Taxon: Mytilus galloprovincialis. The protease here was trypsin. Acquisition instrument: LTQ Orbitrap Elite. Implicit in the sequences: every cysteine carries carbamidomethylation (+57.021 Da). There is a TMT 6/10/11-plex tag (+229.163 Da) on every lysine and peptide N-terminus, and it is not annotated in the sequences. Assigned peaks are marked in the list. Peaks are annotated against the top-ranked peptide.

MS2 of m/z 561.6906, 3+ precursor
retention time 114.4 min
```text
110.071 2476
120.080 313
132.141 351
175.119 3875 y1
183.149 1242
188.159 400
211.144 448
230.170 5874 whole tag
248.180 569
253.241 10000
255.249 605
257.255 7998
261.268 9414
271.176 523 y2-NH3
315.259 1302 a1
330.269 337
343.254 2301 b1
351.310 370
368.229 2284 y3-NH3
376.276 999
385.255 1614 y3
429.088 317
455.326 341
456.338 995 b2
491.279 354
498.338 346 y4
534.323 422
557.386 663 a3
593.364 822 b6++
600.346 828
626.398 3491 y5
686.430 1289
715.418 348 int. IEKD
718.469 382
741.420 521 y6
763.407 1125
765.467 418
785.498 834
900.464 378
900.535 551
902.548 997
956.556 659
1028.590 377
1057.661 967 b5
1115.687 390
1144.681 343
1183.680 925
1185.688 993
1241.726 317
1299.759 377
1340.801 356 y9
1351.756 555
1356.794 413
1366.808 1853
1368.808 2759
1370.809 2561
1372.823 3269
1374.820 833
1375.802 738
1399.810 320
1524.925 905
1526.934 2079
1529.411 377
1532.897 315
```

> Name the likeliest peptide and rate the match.
1. IIEKDQLPIR - 99%